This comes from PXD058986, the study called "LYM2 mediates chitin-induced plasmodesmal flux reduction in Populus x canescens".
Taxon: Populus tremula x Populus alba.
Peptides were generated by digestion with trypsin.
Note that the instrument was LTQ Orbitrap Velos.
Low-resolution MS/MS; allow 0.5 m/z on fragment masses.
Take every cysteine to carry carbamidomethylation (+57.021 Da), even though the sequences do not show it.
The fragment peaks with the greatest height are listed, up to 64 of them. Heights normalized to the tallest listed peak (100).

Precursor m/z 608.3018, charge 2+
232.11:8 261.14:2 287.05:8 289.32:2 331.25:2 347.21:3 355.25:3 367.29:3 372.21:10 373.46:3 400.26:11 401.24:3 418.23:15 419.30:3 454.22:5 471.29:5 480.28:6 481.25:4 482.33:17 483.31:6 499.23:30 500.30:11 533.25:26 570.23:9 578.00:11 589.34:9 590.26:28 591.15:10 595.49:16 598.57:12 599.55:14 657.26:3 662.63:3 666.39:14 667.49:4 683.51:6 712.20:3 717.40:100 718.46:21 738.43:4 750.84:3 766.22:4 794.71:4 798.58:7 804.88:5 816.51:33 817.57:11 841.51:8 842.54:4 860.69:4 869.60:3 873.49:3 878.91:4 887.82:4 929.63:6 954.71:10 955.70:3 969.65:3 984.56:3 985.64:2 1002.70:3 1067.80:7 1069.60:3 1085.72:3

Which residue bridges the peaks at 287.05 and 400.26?
The interval measures 113.21 and matches leucine or isoleucine (L/I), residue mass 113.08.

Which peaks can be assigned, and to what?
232.11 (y2 +GR) | 347.21 (y3 +D) | 418.23 (y4 +A) | 533.25 (y5 +D) | 717.40 (y7 +LA) | 816.51 (y8 +V) | 929.63 (y9 +L) | 287.05 (b3 +DGN) | 400.26 (b4 +L) | 499.23 (b5 +V) | 683.51 (b7 +LA) | 869.60 (b9 +DA) | 984.56 (b10 +D) | 482.33 (b5-NH3) | 666.39 (b7-NH3) | 372.21 (a4) | 471.29 (a5) | 841.51 (a9) | 599.55 (precursor-H2O++) | 419.30 (y4 M+1) | 483.31 (b5-NH3 M+1) | 500.30 (b5 M+1) | 667.49 (b7-NH3 M+1) | 718.46 (y7 M+1) | 817.57 (y8 M+1) | 985.64 (b10 M+1)

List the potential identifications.
DGNLVLADADGR (secure, 99%)

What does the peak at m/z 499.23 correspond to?
The annotation at m/z 499.23 is b5, which stands for the first 5 residues (DGNLV), charge 1+.

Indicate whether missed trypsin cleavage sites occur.
None present.